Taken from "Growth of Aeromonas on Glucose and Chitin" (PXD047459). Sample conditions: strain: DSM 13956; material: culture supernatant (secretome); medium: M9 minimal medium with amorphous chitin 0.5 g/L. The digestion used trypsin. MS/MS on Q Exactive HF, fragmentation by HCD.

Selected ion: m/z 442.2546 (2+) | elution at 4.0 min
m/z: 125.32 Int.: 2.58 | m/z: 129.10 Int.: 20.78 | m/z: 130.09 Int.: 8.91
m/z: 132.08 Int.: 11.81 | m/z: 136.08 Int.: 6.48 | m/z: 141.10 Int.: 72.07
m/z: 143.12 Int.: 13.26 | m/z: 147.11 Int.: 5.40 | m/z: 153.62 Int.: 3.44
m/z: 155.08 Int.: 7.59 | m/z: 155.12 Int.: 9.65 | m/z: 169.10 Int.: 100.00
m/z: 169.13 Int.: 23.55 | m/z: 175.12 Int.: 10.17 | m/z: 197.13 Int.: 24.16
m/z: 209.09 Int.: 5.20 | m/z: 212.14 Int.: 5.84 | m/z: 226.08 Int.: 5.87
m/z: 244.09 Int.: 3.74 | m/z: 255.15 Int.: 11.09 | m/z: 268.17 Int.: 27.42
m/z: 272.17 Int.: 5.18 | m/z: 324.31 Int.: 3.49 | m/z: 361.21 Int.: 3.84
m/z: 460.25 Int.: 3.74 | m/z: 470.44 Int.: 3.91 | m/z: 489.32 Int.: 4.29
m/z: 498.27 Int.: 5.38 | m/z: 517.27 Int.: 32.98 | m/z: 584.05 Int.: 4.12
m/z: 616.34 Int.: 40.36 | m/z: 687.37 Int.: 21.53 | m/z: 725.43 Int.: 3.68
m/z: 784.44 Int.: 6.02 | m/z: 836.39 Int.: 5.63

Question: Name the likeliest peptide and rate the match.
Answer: {"VPAVGSTPR": "firm"}

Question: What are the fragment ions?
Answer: a2 at 169.13; y1 at 175.12; b2 at 197.13; y2-NH3 at 255.15; b3 at 268.17; y2 at 272.17; y4 at 460.25; y5 at 517.27; y6 at 616.34; y7 at 687.37; y8 at 784.44